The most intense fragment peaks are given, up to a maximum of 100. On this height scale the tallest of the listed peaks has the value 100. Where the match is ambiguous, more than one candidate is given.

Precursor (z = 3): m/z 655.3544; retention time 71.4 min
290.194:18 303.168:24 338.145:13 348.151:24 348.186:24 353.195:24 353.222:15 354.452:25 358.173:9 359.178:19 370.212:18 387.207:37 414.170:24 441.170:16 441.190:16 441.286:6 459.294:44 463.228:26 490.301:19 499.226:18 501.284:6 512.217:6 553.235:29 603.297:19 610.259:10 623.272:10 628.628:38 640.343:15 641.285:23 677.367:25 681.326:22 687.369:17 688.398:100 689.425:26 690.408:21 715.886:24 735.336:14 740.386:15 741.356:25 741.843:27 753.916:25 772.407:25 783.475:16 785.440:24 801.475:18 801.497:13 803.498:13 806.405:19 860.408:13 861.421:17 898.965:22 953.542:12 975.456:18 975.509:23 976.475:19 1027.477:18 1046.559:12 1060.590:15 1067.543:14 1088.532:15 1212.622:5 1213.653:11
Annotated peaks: 358.173 internal TQQ | 387.207 b4-H2O | 459.294 y4 | 688.398 y6 | 772.407 b8-H2O | 783.475 y7-H2O | 801.475 y7 | 975.509 b11 | 1060.590 y10
Rank 1: AVFSLGTNGGASTLTQQLAK (90%)
Chemical formula: C85H142N24O29
Calculated mass: 1963.0375 Da
Precursor error: +2.0 ppm
Explained intensity: 23%
Bonds covered: 5 of 19
Precursor neutral mass: 1963.041 Da
Order not shown by the fragments: A1-G10, S12-T13, T15-Q16, Q17-K20

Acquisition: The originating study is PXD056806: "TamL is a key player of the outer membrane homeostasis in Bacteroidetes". Species of origin: Flavobacterium johnsoniae. Conditions of this sample: medium: CYE medium. The peptides result from digestion with trypsin. What were the spectra measured on? timsTOF Pro.